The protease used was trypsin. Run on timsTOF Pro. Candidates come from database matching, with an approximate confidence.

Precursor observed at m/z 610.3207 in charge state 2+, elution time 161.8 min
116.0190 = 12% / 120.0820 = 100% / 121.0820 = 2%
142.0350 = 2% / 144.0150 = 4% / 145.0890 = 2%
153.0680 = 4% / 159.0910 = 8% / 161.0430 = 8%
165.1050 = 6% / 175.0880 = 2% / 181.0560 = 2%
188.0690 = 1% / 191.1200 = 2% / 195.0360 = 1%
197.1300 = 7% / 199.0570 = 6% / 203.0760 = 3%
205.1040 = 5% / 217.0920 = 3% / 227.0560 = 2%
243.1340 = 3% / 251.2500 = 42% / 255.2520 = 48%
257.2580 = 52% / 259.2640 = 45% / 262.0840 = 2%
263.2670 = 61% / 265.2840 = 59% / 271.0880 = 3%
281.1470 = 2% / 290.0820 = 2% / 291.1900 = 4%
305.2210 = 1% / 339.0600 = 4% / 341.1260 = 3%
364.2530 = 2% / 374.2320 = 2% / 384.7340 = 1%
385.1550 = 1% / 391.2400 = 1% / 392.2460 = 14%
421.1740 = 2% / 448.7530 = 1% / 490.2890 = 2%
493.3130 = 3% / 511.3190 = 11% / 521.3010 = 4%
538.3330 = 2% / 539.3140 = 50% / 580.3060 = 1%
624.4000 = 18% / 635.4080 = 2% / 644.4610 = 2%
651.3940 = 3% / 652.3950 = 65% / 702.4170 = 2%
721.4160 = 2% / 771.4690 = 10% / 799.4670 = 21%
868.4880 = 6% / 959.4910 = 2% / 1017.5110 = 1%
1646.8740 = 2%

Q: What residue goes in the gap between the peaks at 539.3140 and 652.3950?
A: The gap amounts to 113.0810; the matching residue is leucine or isoleucine (L/I) at residue mass 113.0841.

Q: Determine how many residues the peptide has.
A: Its length is 7 residues.

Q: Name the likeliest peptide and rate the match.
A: {"[+304.2071]-SFLFC[+57.0215]EL": "strong, 90%"}

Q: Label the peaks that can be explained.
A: y3 at 421.1740 | b1 at 392.2460 | b2 at 539.3140 | b3 at 652.3950 | b4 at 799.4670 | b5 at 959.4910 | y2-H2O at 243.1340 | b2-H2O at 521.3010 | a1 at 364.2530 | a2 at 511.3190 | a3 at 624.4000 | a4 at 771.4690 | imm(F) at 120.0820

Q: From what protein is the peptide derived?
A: Transmembrane protein 97 (Tmem97, A0A3L7GLR1), residues 68 to 74; it is shared, with other genes numbering 1.